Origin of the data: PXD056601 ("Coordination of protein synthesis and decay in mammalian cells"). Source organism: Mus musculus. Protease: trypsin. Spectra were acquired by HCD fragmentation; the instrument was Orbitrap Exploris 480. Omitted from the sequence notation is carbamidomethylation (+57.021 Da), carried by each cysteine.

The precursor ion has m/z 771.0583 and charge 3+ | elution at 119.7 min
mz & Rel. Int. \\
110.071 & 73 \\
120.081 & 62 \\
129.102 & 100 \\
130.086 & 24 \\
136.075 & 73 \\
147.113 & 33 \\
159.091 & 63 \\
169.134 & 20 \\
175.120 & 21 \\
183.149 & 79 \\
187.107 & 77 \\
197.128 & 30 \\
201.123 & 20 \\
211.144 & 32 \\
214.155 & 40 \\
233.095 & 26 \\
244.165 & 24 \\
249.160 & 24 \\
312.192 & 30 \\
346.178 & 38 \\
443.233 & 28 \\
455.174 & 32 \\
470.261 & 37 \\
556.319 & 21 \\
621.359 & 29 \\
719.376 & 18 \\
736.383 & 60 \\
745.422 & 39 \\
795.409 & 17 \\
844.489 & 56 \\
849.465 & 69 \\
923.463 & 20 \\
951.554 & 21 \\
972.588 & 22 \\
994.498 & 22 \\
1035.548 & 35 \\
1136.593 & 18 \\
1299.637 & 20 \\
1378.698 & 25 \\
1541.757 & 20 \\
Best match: DVPITMIYGANTWIDTSTGKK (prob. 0.90)
Formula: C103H163N25O33S | Theoretical neutral mass: 2310.1566 Da | Mass error: -1.5 ppm | Intensity explained: 51% | Bonds covered: 8 of 20 | Protein: (Lyso)-N-acylphosphatidylethanolamine lipase (Abhd4, Q8VD66) | Location: 280-300 | Organism: Mus musculus | Neutral mass: 2310.153 Da | Residues whose order the peaks leave open: D1-I7, G9-N11, T16-K20
Peak labels: 147.11 (y1) | 621.36 (y6) | 736.38 (y7) | 849.47 (y8) | 1035.55 (y9) | 1136.59 (y10) | 1378.70 (y13) | 1541.76 (y14) | 129.10 (y1-18) | 130.09 (y1-17) | 187.11 (a2) | 312.19 (internal-PIT) | 346.18 (internal-ITM) | 443.23 (internal-PITM) | 556.32 (internal-PITMI) | 719.38 (internal-PITMIY) | 136.08 (imm Y) | 159.09 (imm W)